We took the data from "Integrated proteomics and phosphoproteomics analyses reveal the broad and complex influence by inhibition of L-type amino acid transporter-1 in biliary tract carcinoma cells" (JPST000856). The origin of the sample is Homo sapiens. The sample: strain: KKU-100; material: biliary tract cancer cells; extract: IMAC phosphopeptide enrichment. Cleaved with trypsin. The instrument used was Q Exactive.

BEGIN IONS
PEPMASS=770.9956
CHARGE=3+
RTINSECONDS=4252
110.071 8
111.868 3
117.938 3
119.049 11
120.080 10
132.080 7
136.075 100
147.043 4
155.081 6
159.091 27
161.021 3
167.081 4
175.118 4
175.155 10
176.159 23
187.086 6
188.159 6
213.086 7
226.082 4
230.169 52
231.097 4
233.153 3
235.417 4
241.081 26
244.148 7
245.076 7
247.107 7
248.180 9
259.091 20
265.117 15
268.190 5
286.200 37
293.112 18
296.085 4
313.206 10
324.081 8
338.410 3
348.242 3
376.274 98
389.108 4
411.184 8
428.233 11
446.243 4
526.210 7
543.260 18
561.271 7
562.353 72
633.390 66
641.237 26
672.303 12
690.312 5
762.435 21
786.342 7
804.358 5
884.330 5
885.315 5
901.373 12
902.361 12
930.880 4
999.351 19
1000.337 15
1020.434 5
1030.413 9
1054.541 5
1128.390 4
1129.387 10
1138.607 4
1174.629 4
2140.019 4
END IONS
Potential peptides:
* [TMT6plex]-T[Phospho]DDENDEEEYEAWK[TMT6plex] (high, 99%)
Mods: a TMT 6/10/11-plex tag on the N-terminus, phosphorylation on T1 and a TMT 6/10/11-plex tag on K14 | Molecular formula: C90[13C]8H142N19[15N]2O41P | Calculated mass: 2309.9619 Da | Mass error: +1.3 ppm | Explained intensity: 69% | Bond coverage: 11 of 13 | Source protein: Microfibrillar-associated protein 1 (MFAP1, P55081) | Organism: Homo sapiens | Specificity: one end was not made by the enzyme | Order not shown by the fragments: E4-N5, E9-Y10
Identified fragments:
imm Y 136.075
imm W 159.091
cleaved tag 230.169
internal EE-CO 231.097
internal EE-H2O 241.081
internal DE 245.076
internal EE 259.091
internal EY-CO 265.117
internal EY 293.112
y1 376.274
b1 411.184
b2-H3PO4 428.233
b2 526.210
b3-H3PO4 543.260
y2 562.353
y3 633.390
b3 641.237
b4-H3PO4 672.303
y4 762.435
b5-H3PO4 786.342
b5 884.330
b6-H3PO4 901.373
b6 999.351
b7-H3PO4 1030.413
y6 1054.541
b7 1128.390